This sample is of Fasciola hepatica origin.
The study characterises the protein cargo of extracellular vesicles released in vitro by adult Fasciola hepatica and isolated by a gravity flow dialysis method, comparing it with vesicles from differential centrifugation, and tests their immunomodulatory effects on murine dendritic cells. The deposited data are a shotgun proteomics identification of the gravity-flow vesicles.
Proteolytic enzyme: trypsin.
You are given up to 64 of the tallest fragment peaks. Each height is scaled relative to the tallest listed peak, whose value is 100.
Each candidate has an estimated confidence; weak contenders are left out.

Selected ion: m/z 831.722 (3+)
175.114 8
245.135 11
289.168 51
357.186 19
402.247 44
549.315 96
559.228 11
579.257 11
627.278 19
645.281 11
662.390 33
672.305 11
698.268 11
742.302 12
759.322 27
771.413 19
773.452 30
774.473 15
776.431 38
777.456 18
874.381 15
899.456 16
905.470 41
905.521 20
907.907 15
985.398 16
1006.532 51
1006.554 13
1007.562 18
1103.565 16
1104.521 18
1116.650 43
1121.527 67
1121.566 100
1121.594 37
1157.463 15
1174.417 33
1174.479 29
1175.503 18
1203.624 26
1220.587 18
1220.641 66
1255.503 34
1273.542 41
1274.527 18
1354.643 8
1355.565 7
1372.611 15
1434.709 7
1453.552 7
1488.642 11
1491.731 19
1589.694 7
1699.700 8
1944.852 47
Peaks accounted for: 402.25 y4, 549.32 y5, 627.28 b6-H2O, 645.28 b6, 662.39 y6, 742.30 b7-NH3, 759.32 b7, 776.43 y7, 905.47 y8, 985.40 b9-NH3, 1006.53 y9, 1103.57 y10-H2O, 1104.52 y10-NH3, 1121.57 y10, 1174.48 b11, 1203.62 y11-NH3, 1220.64 y11, 1255.50 b12-H2O, 1273.54 b12, 1355.57 b13-NH3, 1372.61 b13, 1434.71 y13, 1491.73 y14, 1699.70 b16-H2O, 1944.85 b18
Sequence: QDLSNSNDQGDVVDTENLFLGGR (confident, 99%)
Formula: C102H161N31O42
Calculated mass: 2492.1415 Da
Explained intensity: 58%
Cleavages seen: 13 of 22
Protein: Sodium-coupled monocarboxylate transporter 2 (D915_008042, A0A4E0R0D1)
Position in protein: 58-80
Species: Fasciola hepatica
Stretches of unproven order: Q1-S6, D8-Q9, L20-R23